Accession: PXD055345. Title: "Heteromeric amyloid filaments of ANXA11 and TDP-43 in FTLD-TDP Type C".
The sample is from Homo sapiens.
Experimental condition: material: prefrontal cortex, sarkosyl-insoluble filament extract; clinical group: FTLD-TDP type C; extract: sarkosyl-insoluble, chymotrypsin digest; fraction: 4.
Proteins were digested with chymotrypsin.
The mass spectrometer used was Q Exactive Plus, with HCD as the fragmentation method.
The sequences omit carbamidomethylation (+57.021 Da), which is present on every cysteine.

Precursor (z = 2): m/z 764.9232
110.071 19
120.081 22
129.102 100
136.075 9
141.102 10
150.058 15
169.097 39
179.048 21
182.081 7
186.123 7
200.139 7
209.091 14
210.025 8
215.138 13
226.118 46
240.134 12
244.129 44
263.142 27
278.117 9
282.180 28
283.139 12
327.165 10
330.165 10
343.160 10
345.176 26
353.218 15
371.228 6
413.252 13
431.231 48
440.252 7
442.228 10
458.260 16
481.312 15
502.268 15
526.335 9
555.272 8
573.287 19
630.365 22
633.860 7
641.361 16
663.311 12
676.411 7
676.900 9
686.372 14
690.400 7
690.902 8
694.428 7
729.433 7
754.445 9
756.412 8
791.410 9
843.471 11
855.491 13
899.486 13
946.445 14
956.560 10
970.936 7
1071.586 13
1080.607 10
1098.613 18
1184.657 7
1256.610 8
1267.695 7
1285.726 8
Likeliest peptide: DKTLDINVKAPALM
Chance of being right: 99%
Modified residues: none; Chemical formula: C67H117N17O21S; Share of listed intensity explained: 63%; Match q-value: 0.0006; Cleavage: one end was not made by the enzyme
Peak assignments: 141.102 (int AP-28) | 150.058 (y1) | 169.097 (int AP) | 200.139 (int KA) | 215.138 (int TL) | 226.118 (b2-18) | 240.134 (int APA) | 244.129 (b2) | 263.142 (y2) | 282.180 (int PAL) | 327.165 (b3-18) | 330.165 (int TLD) | 343.160 (int DIN) | 345.176 (b3) | 353.218 (int APAL) | 413.252 (int NVKA) | 431.231 (y4) | 440.252 (b4-18) | 442.228 (int DINV) | 458.260 (b4) | 502.268 (y5) | 555.272 (b5-18) | 573.287 (b5) | 630.365 (y6) | 633.860 (b12^2+) | 686.372 (b6) | 690.400 (b13^2+) | 690.902 (b13^2+ iso1) | 729.433 (y7) | 756.412 (p-17^2+) | 843.471 (y8) | 899.486 (b8) | 956.560 (y9) | 1071.586 (y10) | 1080.607 (b10-18) | 1098.613 (b10) | 1184.657 (y11) | 1267.695 (y12-18) | 1285.726 (y12)